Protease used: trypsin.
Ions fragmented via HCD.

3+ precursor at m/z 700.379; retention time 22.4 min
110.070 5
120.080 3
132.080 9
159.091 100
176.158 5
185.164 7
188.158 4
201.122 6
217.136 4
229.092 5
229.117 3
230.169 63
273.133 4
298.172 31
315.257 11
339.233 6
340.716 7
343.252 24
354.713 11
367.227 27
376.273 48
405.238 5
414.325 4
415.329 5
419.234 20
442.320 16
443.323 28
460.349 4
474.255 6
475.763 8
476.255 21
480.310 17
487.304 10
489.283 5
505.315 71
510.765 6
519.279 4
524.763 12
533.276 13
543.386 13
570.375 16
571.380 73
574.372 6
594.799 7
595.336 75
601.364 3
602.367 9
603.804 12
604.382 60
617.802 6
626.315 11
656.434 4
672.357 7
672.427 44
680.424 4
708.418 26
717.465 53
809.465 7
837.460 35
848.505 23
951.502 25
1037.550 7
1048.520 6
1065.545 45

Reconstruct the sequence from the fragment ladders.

Precursor at m/z 700.379 and 3+, hence neutral mass 2098.115 Da.

y series read C-terminus first; origin at water plus a proton (19.018):
y1 376.273: +357.255 = K(+229.16)
y2 505.315: +129.042 = E
y3 604.382: +99.067 = V
y4 717.465: +113.083 = L/I
y5 848.505: +131.040 = M
Step from the final y ion to the whole peptide (MH+): 1250.62 = a gap (residues unknown)

The b series is read from the N-terminus and starts from a proton (1.007):
b1 367.227: +366.220 = H with the terminal +229.16
b2 480.310: +113.083 = L/I
b3 595.336: +115.026 = D
b4 708.418: +113.082 = L/I
b5 837.460: +129.042 = E
b6 951.502: +114.042 = N
b7 1065.545: +114.043 = N

Joining the ladders at b 1065.545 and y 848.505: 186.08 = W

Calculated mass 2098.129 Da; matched peptide (+229.16)-HLDLENNWMLVEK(+229.16). The mass differences alone cannot distinguish L from I.

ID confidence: confident, 99%
Annotated peaks: {"y1 +K(+229.16)": 376.273, "y2 +E": 505.315, "y3 +V": 604.382, "y4 +L": 717.465, "y5 +M": 848.505, "b1 +(+229.16)-H": 367.227, "b2 +L": 480.310, "b3 +D": 595.336, "b3++": 298.172, "b4 +L": 708.418, "b4++": 354.713, "b5 +E": 837.460, "b5++": 419.234, "b6 +N": 951.502, "b6++": 476.255, "b7 +N": 1065.545, "b7++": 533.276, "b8++ +W": 626.315, "y2-H2O": 487.304, "b7-NH3": 1048.520, "b7-NH3++": 524.763, "b8-NH3++": 617.802, "a1": 339.233, "a4": 680.424, "a5": 809.465, "a7": 1037.550, "int(LD-CO)": 201.122, "int(NN)": 229.092, "int(LD)": 229.117, "imm(H)": 110.070, "imm(W)": 159.091, "intact tag": 230.169}